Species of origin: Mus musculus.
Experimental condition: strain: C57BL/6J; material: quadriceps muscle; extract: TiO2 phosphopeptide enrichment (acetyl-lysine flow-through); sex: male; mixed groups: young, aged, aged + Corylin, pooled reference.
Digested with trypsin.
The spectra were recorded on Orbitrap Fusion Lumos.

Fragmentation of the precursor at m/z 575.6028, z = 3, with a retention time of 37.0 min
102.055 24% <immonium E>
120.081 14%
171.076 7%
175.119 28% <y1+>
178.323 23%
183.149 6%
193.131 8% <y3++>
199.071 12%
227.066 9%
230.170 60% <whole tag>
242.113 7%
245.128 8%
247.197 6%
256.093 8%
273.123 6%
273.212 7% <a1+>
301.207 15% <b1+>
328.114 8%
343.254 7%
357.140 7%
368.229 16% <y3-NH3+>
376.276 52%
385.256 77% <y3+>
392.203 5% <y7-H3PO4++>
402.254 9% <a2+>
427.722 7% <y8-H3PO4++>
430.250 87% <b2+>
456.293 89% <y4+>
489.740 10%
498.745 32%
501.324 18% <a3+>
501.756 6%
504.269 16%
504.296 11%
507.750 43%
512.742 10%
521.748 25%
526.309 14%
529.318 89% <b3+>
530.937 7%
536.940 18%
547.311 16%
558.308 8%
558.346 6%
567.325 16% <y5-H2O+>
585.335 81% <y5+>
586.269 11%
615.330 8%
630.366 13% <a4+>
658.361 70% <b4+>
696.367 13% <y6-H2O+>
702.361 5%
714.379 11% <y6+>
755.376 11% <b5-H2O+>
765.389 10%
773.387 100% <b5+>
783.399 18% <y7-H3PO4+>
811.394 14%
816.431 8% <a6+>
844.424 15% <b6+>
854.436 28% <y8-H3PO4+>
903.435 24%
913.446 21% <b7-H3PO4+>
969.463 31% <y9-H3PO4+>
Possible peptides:
* [TMT6plex]-AEVEDAS[Phospho]EEAPLR, secure
Modified residues: a TMT 6/10/11-plex tag on the N-terminus and phosphorylation on S7; Precursor mass error: -0.2 ppm; Share of listed intensity explained: 67%; Bond coverage: 11 of 12; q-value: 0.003; Organism: Mus musculus; Measured neutral mass: 1723.787 Da; Termini: one end was not made by the enzyme; Residues the ladder does not order: P11-L12